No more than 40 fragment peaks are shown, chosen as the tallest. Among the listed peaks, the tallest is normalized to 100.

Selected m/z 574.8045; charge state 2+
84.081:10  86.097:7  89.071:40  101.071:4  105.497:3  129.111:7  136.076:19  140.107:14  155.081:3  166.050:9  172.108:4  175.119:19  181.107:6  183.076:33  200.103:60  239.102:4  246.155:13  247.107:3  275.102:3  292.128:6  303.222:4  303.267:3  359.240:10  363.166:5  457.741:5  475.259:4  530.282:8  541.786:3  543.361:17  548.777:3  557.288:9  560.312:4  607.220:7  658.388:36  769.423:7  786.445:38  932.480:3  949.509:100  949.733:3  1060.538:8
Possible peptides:
1. AQYQDK(prop)LAR 90%
Mods: propionylation on K6 | Molecular formula: C50H81N15O16 | Calculated monoisotopic mass: 1147.5986 Da | Error: -3.6 ppm | Intensity explained: 74% | Cleavages seen: 7 of 8
Labelled peaks:
86.10,imm(L/I)
101.07,imm(Q)
136.08,imm(Y)
172.11,a2
175.12,y1
183.08,b2-NH3
200.10,b2
246.16,y2
292.13,internal QY
359.24,y3
363.17,b3
475.26,y7++
530.28,y8-H2O++
543.36,y4
658.39,y5
769.42,y6-NH3
786.45,y6
932.48,y7-NH3
949.51,y7
1060.54,y8-NH3

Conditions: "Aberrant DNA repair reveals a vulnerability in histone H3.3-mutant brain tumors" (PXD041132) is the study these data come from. Species sampled: Homo sapiens. Experimental condition: strain: U2OS; material: cells (histone gel bands from total extract). Peptides were produced with trypsin as the protease. Fragment spectra were generated by HCD and measured on Q Exactive HF.